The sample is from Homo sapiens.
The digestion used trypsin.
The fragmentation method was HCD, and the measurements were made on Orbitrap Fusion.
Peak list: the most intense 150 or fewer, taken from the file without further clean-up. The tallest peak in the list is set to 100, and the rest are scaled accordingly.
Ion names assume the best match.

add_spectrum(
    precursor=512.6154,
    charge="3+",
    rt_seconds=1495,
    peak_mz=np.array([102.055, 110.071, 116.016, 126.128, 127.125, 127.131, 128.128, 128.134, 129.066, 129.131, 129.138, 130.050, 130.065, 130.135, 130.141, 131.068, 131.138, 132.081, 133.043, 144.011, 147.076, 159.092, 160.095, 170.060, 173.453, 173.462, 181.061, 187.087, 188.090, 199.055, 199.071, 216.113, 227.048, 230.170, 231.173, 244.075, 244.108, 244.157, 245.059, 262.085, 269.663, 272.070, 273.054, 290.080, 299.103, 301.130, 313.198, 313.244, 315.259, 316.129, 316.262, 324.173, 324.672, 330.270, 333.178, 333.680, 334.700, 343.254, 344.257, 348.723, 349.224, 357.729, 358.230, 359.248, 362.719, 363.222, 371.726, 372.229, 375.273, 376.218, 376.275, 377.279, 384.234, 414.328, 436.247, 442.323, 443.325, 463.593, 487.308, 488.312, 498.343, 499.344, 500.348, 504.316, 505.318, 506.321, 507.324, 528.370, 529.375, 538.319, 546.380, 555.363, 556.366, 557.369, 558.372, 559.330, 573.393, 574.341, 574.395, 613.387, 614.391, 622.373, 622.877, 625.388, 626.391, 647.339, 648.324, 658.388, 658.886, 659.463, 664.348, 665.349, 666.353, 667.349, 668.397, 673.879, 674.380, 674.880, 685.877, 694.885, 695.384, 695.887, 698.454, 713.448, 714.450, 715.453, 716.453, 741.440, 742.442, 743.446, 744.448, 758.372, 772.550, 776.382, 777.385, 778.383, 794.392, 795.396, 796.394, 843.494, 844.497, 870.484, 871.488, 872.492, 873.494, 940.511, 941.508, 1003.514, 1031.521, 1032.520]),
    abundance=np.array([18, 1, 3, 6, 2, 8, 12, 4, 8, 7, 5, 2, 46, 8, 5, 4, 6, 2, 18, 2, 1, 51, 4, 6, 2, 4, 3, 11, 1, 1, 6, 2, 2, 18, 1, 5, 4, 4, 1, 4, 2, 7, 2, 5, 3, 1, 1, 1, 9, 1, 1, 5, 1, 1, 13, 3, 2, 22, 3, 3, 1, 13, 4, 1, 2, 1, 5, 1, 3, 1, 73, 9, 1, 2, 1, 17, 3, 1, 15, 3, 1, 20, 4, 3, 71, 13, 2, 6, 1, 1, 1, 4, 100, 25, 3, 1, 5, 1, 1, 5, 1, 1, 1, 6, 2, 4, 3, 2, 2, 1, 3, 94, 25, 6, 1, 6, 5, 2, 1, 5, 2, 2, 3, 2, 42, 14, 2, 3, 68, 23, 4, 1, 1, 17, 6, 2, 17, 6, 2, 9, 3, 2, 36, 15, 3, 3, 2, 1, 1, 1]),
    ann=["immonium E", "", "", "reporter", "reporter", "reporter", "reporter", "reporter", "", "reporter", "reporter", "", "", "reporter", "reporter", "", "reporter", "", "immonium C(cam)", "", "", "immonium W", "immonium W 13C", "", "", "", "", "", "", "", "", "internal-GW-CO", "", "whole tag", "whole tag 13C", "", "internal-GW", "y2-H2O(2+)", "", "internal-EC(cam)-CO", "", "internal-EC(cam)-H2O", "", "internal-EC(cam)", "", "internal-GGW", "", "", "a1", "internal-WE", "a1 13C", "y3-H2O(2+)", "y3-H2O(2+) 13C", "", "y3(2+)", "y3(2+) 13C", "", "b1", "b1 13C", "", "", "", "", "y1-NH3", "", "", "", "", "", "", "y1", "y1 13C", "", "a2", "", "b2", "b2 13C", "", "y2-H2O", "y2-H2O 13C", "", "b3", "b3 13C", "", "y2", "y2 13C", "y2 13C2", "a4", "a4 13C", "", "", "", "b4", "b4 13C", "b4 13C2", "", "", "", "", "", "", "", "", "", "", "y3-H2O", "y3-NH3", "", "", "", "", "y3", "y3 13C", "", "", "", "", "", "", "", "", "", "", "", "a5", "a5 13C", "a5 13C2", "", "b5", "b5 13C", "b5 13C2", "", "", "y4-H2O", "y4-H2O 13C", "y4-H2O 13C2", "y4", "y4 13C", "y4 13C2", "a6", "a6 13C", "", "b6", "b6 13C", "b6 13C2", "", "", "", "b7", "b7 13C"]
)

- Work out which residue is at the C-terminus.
  It is lysine (K).

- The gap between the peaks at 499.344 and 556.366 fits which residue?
  The difference is 57.022, which corresponds to glycine (G), residue mass 57.021.

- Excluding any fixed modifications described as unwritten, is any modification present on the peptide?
  Yes, this peptide has a TMT 6/10/11-plex tag on the N-terminus, carbamidomethylation on C7 and a TMT 6/10/11-plex tag on K9.

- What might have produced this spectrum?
  (tmt)-IVGGWEC(cam)EK(tmt)
Reliability: 99%
Other possibilities: none in contention

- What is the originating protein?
  Kallikrein-2 (KLK2, P20151), residues 25 to 33 (not unique: other genes encoding it, 1).

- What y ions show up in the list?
  y1, y2, y3 and y4.